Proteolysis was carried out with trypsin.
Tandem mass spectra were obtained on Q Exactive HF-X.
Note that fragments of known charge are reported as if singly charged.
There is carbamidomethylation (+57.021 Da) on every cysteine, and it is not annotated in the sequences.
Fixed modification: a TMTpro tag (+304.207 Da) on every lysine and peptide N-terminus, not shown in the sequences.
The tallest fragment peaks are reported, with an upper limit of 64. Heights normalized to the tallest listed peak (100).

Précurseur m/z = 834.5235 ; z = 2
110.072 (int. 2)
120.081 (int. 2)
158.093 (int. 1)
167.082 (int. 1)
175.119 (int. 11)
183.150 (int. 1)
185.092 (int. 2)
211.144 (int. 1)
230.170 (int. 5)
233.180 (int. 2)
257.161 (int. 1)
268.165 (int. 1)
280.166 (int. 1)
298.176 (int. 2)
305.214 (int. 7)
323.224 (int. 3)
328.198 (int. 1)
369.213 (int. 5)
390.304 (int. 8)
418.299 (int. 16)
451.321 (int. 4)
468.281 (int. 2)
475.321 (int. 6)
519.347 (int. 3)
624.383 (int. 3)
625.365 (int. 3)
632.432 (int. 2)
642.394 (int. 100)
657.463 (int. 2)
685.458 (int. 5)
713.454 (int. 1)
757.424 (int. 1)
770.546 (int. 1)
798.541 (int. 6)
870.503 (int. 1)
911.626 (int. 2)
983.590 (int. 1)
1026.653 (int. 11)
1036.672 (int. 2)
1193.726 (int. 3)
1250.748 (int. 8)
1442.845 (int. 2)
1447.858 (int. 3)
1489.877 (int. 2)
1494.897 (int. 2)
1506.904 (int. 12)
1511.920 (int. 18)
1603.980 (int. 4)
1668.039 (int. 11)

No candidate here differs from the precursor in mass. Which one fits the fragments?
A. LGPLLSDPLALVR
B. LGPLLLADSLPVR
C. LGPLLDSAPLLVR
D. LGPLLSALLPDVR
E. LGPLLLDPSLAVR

LGPLLLDPSLAVR, option E. The number of matched b and y ions is 9 for A, 11 for B, 9 for C, 9 for D and 13 for E.

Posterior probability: 0.99
Fragment ions:
y1-NH3: 158.093
internal-PS-H2O: 167.082
y1: 175.119
internal-PL-CO: 183.150
internal-PS: 185.092
internal-PL: 211.144
y2-NH3: 257.161
internal-GPL: 268.165
internal-PSL-H2O: 280.166
internal-PSL: 298.176
tag ion: 305.214
y3-NH3: 328.198
internal-PSLA: 369.213
a1: 390.304
b1: 418.299
internal-PSLAV: 468.281
b2: 475.321
y6-H2O: 624.383
y6-NH3: 625.365
y6: 642.394
a4: 657.463
b4: 685.458
y7: 757.424
a5: 770.546
b5: 798.541
y8: 870.503
b6: 911.626
y9: 983.590
b7: 1026.653
y11: 1193.726
y12: 1250.748
prec: 1668.039